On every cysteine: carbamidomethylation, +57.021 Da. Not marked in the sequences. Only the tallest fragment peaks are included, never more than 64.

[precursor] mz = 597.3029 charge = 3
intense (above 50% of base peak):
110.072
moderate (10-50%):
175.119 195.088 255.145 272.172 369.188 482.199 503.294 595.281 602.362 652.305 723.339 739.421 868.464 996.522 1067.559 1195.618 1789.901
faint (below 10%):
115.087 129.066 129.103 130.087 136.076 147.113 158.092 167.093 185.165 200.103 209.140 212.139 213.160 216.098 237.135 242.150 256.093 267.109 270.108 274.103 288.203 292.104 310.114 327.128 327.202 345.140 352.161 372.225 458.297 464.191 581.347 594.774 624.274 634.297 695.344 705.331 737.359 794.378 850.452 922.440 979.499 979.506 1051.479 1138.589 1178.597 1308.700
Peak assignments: {"175.119": "y1", "288.203": "y2", "503.294": "y4", "602.362": "y5", "739.421": "y6", "868.464": "y7", "996.522": "y8", "1067.559": "y9", "1138.589": "y10", "1195.618": "y11", "1308.700": "y12", "195.088": "b2", "310.114": "b3", "482.199": "b5", "595.281": "b6", "652.305": "b7", "723.339": "b8", "794.378": "b9", "922.440": "b10", "1051.479": "b11", "594.774": "b12^2+", "158.092": "y1-17", "850.452": "y7-18", "979.499": "y8-17", "1178.597": "y11-17", "292.104": "b3-18", "464.191": "b5-18", "634.297": "b7-18", "705.331": "b8-18", "167.093": "a2", "695.344": "a8", "1789.901": "precursor", "129.066": "int GA", "200.103": "int AQ", "209.140": "int HV-28", "216.098": "int SQ", "237.135": "int HV", "242.150": "int QI", "256.093": "int GDT-18", "267.109": "int EH", "274.103": "int GDT", "345.140": "int GDTA", "110.072": "H immonium"}
Top hit: HGDTALGAAQEHVSQIR, probability 99%
PTMs: none | Formula: C74H120N26O26 | Theoretical neutral mass: 1788.8867 Da | Mass error: +0.1 ppm | Matched intensity: 75% | Bond coverage: 13 of 16 | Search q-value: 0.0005 | Neutral mass: 1788.887 Da | Residues the ladder does not order: H1-G2, T4-A5, S14-Q15

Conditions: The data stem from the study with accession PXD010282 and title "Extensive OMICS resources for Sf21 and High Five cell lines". The study covers Spodoptera frugiperda and Trichoplusia ni. Recorded for this sample: strain: Sf21; material: cells; extract: tryptic peptides, high pH reversed-phase prefractionated; method: MaxQuant Andromeda peak list, HCD FTMS. Proteolysis: trypsin. Where isotope peaks gave a fragment's charge, it was converted to its singly charged m/z.